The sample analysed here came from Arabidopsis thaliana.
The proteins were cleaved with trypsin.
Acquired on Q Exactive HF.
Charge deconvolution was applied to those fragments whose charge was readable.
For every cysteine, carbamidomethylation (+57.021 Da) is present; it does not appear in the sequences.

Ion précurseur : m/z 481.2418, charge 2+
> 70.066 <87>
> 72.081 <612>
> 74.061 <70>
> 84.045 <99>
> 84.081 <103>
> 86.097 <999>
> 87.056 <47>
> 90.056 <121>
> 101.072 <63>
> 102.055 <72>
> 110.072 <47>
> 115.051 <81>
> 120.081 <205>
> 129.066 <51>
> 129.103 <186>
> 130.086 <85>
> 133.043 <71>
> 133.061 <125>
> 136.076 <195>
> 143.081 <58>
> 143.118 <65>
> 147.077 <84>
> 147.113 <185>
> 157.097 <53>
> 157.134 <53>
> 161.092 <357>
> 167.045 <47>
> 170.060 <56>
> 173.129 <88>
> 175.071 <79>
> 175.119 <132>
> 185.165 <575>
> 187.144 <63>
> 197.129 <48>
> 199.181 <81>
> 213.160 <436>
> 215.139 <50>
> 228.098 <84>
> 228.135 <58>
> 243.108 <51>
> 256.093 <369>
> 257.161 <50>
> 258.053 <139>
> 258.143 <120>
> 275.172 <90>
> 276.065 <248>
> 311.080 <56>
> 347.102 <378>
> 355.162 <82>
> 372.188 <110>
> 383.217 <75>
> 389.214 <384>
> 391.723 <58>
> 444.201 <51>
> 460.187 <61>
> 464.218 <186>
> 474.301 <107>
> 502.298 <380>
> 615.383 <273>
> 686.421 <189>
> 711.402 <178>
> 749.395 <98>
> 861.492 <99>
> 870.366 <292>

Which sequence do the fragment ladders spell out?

The neutral mass of the precursor (m/z 481.2418, 2+) is 960.469 Da.

y ladder, starting at 19.018 for water plus a proton, read from the C-terminus:
y1 147.113: +128.095 = K
y2 275.172: +128.059 = Q
y3 389.214: +114.042 = N
y4 502.298: +113.084 = L/I
y5 615.383: +113.085 = L/I
y6 686.421: +71.038 = A
Last y ion to MH+: 275.06 = a gap (could be C(+57.02) + D, in either order)

b ladder as read from the N-terminus, with a proton (1.007) as the base:
b2 276.065: +275.058 = a gap (could be C(+57.02) + D, in either order)
b3 347.102: +71.037 = A
b4 460.187: +113.085 = L/I

Sequence with mass gaps: (275.058 Da)ALLNQK. Leu and Ile weigh the same, so both are written L.

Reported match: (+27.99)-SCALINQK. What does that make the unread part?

Gap 275.058 -> (+27.99)-SC(+57.02) (275.058)
The whole peptide comes to 960.470 Da, against 960.469 measured.

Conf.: 85%
Peak annotations:
y1	147.113
y2	275.172
y3	389.214
y4	502.298
y5	615.383
y6	686.421
b2	276.065
b3	347.102
b4	460.187
y1-H2O	129.103
y1-NH3	130.086
y2-H2O	257.161
y2-NH3	258.143
y3-NH3	372.188
b2-H2O	258.053
Imm-Q-NH3	84.045
Imm-K-NH3	84.081
Imm-L/I	86.097
Imm-N	87.056
Imm-Q	101.072
Imm-C(cam)	133.043